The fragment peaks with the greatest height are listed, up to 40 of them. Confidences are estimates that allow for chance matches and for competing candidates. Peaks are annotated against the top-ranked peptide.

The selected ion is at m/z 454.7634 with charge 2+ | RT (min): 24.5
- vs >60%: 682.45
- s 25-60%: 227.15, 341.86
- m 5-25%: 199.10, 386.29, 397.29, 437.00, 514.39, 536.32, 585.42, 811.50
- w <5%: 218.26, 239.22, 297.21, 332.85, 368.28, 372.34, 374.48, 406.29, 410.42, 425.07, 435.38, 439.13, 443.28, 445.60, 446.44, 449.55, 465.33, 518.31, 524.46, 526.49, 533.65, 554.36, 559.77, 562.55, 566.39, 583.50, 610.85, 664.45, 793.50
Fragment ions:
- y7, 682.45
- y7(2+), 341.86
- b2, 227.15
- a2, 199.10
- y4, 386.29
- y8-H2O(2+), 397.29
- y8, 811.50
- y5, 514.39
- y6, 585.42
- y7-H2O, 664.45
- y4-H2O, 368.28
- y8-H2O, 793.50
Rank 1: PEPAKPAAK
Confidence: confident, 99%
Other contenders: none found
Formula: C41H69N11O12 | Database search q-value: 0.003 | Protein match: Myosin-binding protein C, fast-type isoform X1 (MYBPC2, A0A6J0UT60) | Residues: 2-10 | Protein's organism: Pogona vitticeps | Stretches of unproven order: P6-K9

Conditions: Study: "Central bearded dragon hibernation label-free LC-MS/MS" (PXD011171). Species: Pogona vitticeps. Protein cleavage by trypsin. What were the spectra measured on? Orbitrap Fusion Lumos. Fragment tolerance: 0.5 m/z.